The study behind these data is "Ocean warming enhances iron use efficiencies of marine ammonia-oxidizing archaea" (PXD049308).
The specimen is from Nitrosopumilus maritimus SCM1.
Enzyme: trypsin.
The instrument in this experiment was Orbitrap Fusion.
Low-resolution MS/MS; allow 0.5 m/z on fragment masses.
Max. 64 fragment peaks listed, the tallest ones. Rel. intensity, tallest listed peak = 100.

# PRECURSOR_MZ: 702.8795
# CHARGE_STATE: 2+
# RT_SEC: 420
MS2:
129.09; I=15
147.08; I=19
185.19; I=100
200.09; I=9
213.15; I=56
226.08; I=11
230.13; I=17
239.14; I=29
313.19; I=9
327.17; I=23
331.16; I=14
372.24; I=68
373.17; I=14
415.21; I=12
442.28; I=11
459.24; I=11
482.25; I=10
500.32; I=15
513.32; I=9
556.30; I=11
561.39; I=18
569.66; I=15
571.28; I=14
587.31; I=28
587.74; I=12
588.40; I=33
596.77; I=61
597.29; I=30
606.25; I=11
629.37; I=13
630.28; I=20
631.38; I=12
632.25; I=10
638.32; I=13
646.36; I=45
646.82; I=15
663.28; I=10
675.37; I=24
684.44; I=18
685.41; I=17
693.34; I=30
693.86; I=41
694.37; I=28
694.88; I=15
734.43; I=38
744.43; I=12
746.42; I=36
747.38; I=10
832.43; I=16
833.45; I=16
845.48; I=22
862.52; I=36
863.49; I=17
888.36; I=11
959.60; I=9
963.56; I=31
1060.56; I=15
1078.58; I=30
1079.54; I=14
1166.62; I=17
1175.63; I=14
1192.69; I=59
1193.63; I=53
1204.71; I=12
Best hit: IVNDTQFSKPQK
ID confidence: 0.99
PTMs: none | Monoisotopic mass: 1403.7409 Da | Mass error: +2.5 ppm | Intensity explained: 58% | Cleavages seen: 10 of 11 | Observed mass: 1403.744 Da | Order not shown by the fragments: P10-Q11
Explained peaks:
* 129.09 = y1-H2O
* 147.08 = y1
* 185.19 = a2
* 213.15 = b2
* 327.17 = b3
* 372.24 = y3
* 373.17 = y3+i
* 442.28 = b4
* 482.25 = y8^2 or y4-H2O
* 500.32 = y4
* 587.31 = y5
* 596.77 = y10^2
* 646.36 = y11^2
* 693.86 = p-H2O^2
* 734.43 = y6
* 845.48 = y7-NH3
* 862.52 = y7
* 863.49 = y7+i
* 888.36 = b8-NH3
* 963.56 = y8
* 1060.56 = y9-H2O
* 1078.58 = y9
* 1079.54 = y9+i
* 1175.63 = y10-NH3
* 1192.69 = y10
* 1193.63 = y10+i